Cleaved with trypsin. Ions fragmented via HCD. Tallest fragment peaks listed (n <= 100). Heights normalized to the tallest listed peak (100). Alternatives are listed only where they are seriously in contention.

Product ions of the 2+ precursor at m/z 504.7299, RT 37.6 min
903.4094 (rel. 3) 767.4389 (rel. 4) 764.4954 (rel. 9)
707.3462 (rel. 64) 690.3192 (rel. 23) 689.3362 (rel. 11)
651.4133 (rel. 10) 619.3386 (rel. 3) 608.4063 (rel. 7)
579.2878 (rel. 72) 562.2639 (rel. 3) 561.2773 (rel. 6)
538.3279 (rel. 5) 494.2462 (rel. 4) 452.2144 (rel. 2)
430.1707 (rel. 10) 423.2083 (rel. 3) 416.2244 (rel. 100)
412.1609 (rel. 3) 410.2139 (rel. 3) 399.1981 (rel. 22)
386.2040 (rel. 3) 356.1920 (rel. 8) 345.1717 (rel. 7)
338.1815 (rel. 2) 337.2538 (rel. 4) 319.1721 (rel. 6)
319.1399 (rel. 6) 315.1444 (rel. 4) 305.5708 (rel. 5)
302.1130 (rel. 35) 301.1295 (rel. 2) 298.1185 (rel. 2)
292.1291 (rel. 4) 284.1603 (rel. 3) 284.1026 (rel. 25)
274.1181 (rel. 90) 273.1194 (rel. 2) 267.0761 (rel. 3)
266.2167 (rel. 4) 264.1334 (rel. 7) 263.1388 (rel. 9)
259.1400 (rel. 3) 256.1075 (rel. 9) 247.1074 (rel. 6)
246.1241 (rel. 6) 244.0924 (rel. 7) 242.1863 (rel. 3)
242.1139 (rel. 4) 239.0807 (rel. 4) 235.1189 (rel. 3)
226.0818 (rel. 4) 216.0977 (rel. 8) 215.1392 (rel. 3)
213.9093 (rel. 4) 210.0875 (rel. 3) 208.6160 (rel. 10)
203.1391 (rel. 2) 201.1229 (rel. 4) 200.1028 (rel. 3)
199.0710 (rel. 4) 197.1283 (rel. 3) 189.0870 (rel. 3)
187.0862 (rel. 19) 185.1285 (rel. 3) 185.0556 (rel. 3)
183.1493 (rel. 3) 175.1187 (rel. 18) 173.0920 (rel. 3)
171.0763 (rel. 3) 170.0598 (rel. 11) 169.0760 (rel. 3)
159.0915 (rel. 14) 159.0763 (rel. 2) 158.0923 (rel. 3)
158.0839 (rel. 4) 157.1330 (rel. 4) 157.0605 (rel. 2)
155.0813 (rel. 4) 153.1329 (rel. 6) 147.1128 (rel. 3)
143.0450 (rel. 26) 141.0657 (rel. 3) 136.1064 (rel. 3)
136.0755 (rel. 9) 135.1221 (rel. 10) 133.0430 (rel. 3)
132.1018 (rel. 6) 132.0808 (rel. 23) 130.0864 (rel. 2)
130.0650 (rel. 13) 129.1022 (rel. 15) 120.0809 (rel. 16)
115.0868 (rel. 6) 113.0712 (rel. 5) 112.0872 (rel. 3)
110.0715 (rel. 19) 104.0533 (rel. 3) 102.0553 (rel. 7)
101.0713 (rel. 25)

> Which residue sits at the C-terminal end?
Residue: arginine (R).

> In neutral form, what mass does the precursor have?
The neutral mass is 1007.445 Da, from (m/z − 1.00728) × 2.

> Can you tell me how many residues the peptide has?
8 residues long.

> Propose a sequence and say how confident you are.
DWQYPGSR (secure)

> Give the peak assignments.
Imm-Q	101.0713
Imm-R-17	112.0872
Imm-Y	136.0755
internal-PG	155.0813
y1-17	158.0923
Imm-W	159.0915
y1	175.1187
y4-17^2+	200.1028
y4^2+	208.6160
internal-PGS	242.1139
internal-QY-28	264.1334
a2	274.1181
b2-18	284.1026
internal-QY	292.1291
b2	302.1130
internal-WQ	315.1444
y3	319.1721
y6-18^2+	345.1717
y4-17	399.1981
b3-18	412.1609
y4	416.2244
b3	430.1707
y5-18	561.2773
y5-17	562.2639
y5	579.2878
y6-18	689.3362
y6-17	690.3192
y6	707.3462

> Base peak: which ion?
m/z 416.2244 corresponds to y4, i.e. the last 4 residues (PGSR), charge 1+.

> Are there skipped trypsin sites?
None.

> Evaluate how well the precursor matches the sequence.
Using the theoretical m/z of 504.7303, one obtains an error of -0.8 ppm.